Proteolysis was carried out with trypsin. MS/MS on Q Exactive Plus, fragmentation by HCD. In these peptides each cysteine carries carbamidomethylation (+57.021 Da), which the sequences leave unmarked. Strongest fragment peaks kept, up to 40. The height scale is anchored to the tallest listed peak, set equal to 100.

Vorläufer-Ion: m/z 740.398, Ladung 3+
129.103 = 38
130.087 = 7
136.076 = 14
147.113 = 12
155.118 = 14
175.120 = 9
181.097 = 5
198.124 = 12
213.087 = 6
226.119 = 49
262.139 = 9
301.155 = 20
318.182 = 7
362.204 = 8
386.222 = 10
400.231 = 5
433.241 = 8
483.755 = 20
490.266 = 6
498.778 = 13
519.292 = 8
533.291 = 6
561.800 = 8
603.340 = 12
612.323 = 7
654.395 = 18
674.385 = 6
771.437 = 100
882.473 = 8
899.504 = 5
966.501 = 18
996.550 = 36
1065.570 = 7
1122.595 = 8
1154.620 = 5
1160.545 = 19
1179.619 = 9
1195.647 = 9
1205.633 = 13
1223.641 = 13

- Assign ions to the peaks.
  y1 +K at 147.113, y4 +SGA at 362.204, y5 +A at 433.241, y8 +AGL at 674.385, y9 +P at 771.437, y9++ at 386.222, y10 +Q at 899.504, y11 +P at 996.550, y11++ at 498.778, y13 +GT at 1154.620, b3 +DKR at 400.231, b9 at 966.501, b9++ at 483.755, b10 +V at 1065.570, b10++ at 533.291, b11 +G at 1122.595, b11++ at 561.800, b12 +T at 1223.641, b12++ at 612.323, y1-H2O at 129.103, y1-NH3 at 130.087, y10-NH3 at 882.473, y11-NH3++ at 490.266, b2-H2O at 226.119, b12-H2O at 1205.633, a12 at 1195.647, int. PD at 213.087

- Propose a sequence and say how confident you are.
  DKRPLSGPDVGTPQPAGLASGAK (near certain, 99%)